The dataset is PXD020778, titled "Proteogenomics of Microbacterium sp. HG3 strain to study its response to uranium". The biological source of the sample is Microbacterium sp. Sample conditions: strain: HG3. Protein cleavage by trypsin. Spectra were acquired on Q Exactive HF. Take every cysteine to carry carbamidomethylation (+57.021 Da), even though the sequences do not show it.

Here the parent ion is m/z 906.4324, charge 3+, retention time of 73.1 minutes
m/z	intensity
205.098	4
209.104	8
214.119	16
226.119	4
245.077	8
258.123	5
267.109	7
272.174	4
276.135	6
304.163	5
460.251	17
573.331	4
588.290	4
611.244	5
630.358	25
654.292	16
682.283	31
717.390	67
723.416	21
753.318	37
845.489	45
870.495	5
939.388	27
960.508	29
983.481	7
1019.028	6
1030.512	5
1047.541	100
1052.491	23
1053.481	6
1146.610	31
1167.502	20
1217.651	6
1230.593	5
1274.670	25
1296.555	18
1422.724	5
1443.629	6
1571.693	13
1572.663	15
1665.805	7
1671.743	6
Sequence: AAASDEHAWIDEFGAVSDKSGLGVER
ID confidence: secure, 99%
Lower-ranked matches: n/a
Elemental formula: C117H177N33O42; Calculated mass: 2716.2729 Da; Matched intensity: 84%; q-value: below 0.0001
Peak identities:
304.163  y2
460.251  y4
573.331  y5
630.358  y6
717.390  y7
845.489  y8
960.508  y9
1047.541  y10
1146.610  y11
1217.651  y12
1274.670  y13
1665.805  y16
214.119  b3
682.283  b7
753.318  b8
939.388  b9
1052.491  b10
1167.502  b11
1296.555  b12
1443.629  b13
1571.693  b15
1030.512  y10-NH3
205.098  internal FG
209.104  internal HA
245.077  internal DE
258.123  internal AW
267.109  internal EH
276.135  internal FGA